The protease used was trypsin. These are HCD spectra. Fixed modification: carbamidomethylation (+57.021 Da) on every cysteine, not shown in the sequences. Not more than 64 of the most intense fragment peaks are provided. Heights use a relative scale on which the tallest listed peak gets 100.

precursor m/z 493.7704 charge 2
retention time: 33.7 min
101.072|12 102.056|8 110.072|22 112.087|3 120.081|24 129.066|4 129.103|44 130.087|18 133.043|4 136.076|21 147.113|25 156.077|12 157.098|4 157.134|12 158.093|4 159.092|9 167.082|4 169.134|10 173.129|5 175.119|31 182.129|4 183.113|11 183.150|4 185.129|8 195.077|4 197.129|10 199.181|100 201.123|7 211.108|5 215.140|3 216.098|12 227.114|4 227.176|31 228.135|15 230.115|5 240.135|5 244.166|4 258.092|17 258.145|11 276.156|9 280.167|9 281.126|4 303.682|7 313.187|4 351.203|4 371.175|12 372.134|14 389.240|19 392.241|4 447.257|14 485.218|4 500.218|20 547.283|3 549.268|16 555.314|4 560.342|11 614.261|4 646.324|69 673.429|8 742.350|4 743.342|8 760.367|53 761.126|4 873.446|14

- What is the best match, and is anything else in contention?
  - LLNPCLEK (0.99)

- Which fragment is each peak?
  102.056 (imm E); 129.103 (y1-H2O); 130.087 (y1-NH3); 133.043 (imm C(cam)); 147.113 (y1); 199.181 (a2); 227.176 (b2); 228.135 (int. LN); 258.092 (int. PC); 258.145 (y2-H2O); 276.156 (y2); 371.175 (int. PCL); 372.134 (int. NPC); 389.240 (y3); 485.218 (int. LNPC); 500.218 (int. PCLE); 549.268 (y4); 646.324 (y5); 742.350 (y6-H2O); 743.342 (y6-NH3); 760.367 (y6); 873.446 (y7)
Probable co-eluting peptide: LAQLITQAK, charge 2, m/z 493.31; its peaks: 185.129 (b2); 313.187 (b3); 447.257 (y4); 560.342 (y5); 673.429 (y6)